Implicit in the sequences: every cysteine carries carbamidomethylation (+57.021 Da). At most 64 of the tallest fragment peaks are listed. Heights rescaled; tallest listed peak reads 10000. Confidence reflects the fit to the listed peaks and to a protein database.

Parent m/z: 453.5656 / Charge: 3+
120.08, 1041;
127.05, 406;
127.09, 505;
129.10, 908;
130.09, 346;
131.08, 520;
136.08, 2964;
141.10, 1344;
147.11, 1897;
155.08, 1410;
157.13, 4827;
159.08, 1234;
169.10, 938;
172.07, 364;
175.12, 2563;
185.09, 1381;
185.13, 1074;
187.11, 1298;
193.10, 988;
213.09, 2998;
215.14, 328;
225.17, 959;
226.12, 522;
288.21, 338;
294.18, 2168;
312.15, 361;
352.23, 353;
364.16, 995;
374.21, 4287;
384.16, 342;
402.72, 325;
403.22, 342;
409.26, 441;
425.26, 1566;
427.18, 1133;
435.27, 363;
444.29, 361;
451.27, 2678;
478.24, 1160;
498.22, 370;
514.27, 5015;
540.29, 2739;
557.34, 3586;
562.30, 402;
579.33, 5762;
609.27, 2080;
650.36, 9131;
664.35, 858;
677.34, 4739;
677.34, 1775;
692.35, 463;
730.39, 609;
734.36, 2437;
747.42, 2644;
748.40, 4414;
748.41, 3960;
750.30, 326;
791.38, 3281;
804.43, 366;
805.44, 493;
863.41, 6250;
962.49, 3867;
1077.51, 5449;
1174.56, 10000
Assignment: AIPDVDAHDLHR
Assignment confidence: near certain
Alternatives: none in contention
Mods: none
Theoretical neutral mass: 1357.6739 Da
Error: +0.8 ppm
Bonds covered: 7 of 11
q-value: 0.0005
Observed mass: 1357.675 Da
Marked peaks:
- 175.12: y(1)
- 540.29: y(4)
- 677.34: y(5)
- 863.41: y(7)
- 962.49: y(8)
- 1077.51: y(9)
- 1174.56: y(10)
- 185.13: b(2)
- 157.13: a(2)
- 312.15: internal PDV
- 427.18: internal PDVD
- 498.22: internal PDVDA

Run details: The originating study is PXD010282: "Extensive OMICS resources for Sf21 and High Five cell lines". Species in the dataset: Spodoptera frugiperda and Trichoplusia ni. Conditions of this sample: strain: High Five; material: cells; extract: tryptic peptides, high pH reversed-phase prefractionated; method: MaxQuant Andromeda peak list, HCD FTMS. Cleavage enzyme: trypsin. Processing: isotope clusters collapsed and converted to charge 1; other peaks left as measured.